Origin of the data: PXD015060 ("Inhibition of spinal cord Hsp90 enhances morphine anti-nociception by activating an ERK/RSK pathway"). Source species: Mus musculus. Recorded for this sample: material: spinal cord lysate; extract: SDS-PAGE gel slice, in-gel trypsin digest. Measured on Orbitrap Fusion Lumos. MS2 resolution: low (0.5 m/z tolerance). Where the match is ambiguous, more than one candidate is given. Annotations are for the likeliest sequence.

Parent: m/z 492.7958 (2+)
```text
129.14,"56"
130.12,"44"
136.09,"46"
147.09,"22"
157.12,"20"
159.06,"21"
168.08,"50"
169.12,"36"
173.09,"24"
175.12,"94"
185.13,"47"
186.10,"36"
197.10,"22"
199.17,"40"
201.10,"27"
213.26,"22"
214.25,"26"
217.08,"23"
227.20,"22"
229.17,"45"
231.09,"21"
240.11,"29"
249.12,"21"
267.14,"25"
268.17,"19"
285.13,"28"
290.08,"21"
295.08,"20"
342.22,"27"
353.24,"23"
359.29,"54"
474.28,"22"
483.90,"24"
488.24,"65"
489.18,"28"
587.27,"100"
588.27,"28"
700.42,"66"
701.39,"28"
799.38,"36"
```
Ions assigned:
m/z 175.12: y1
m/z 359.29: y3
m/z 488.24: y4
m/z 587.27: y5
m/z 700.42: y6
m/z 285.13: b2
m/z 249.12: b4^2
m/z 342.22: y3-NH3
m/z 267.14: b2-H2O
m/z 129.14: a1
m/z 157.12: b1 or y1-H2O
m/z 483.90: precursor-H2O^2
m/z 489.18: y4 iso1
m/z 588.27: y5 iso1
m/z 701.39: y6 iso1
Possible sequences: {"[Acetyl]-NKIVEALR": "moderate, 65%", "NK[Acetyl]IVEALR": "very weak, 30%"}
The fragments leave the site open.